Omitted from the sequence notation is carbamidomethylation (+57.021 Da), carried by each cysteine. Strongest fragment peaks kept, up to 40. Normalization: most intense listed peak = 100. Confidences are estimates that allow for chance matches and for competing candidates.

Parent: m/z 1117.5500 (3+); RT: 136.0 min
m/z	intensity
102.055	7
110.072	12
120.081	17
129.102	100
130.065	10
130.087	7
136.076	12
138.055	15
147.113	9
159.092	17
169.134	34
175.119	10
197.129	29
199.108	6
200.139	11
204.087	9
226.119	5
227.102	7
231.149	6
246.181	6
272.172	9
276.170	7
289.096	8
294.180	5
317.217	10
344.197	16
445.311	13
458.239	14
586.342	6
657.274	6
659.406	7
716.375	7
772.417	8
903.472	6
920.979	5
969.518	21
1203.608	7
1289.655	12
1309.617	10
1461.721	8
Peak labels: y1 (147.113); y2 (246.181); y3 (317.217); y4 (445.311); y6 (659.406); y8 (903.472); y11 (1203.608); y13 (1461.721); y23++ (1309.617); b2 (276.170); y1-H2O (129.102); y1-NH3 (130.087); b6-NH3 (716.375); int FPV (344.197); int PVFN (458.239); int PATEEE (657.274); imm(E) (102.055); imm(F) (120.081)
Possible identities:
- KFPVFNPATEEELCQVEEGDKEDVDKAVK (0.90)
Modifications: only the fixed ones
Mass error: +7.7 ppm
Share of listed intensity explained: 50%
Protein: Aldehyde dehydrogenase 1A1 (ALDH1A1, P00352)
Protein positions: 37-65
Taxon: Homo sapiens

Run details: This one is from Homo sapiens. Recorded for this sample: material: primary fibroblasts; treatment: interleukin 1-beta; extract: cytoplasmic fraction; method: Q Exactive, data-dependent, label-free. The protein sample was treated with trypsin for digestion. Fragmentation | HCD.